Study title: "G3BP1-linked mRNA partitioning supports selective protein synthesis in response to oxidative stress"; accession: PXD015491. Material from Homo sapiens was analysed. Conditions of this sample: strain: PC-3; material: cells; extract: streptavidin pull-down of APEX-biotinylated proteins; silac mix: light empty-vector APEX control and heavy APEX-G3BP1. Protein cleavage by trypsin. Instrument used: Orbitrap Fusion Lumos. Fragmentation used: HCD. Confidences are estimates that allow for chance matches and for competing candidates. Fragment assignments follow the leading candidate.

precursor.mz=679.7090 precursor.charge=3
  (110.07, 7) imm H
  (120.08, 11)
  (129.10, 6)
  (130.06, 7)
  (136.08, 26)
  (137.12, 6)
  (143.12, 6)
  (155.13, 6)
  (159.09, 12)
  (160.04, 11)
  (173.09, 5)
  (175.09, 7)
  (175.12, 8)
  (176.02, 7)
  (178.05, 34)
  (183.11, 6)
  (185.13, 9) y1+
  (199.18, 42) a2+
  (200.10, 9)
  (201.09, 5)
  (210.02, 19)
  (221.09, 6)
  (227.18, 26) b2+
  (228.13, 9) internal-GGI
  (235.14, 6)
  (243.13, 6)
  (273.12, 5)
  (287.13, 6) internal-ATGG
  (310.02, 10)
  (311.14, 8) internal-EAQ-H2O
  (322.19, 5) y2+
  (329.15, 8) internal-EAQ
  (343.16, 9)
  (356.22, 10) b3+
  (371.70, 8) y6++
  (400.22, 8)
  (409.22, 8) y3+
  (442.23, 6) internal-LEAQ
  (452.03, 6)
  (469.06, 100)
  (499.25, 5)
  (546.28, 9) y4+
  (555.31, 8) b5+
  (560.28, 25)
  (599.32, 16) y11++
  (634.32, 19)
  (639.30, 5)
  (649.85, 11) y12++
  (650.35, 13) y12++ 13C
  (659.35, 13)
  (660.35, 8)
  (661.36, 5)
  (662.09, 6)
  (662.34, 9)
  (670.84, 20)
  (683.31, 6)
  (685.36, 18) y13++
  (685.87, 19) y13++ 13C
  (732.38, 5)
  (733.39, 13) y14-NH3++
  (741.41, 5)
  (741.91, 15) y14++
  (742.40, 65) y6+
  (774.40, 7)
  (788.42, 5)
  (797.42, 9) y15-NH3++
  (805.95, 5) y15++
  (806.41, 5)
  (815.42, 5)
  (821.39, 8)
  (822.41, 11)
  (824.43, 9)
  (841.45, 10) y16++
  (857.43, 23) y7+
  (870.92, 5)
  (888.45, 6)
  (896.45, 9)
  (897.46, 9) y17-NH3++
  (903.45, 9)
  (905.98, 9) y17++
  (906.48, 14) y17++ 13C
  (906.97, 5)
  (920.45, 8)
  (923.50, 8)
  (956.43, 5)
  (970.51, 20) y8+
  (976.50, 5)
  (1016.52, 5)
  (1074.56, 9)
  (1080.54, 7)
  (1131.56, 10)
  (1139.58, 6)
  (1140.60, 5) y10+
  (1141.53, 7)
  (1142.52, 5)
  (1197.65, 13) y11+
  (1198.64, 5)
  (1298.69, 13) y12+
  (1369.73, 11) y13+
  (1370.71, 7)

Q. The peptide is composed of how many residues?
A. 19 residues long.

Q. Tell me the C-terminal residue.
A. Arginine (R)

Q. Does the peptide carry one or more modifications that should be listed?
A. Yes. On the peptide: a heavy SILAC label on R19.

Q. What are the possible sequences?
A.
1. LLEAQIATGGIIDPVHSHR(+10) | 99%

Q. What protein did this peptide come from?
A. Plectin (PLEC, Q15149), residues 3601 to 3619 (other genes whose proteins hold it: 1).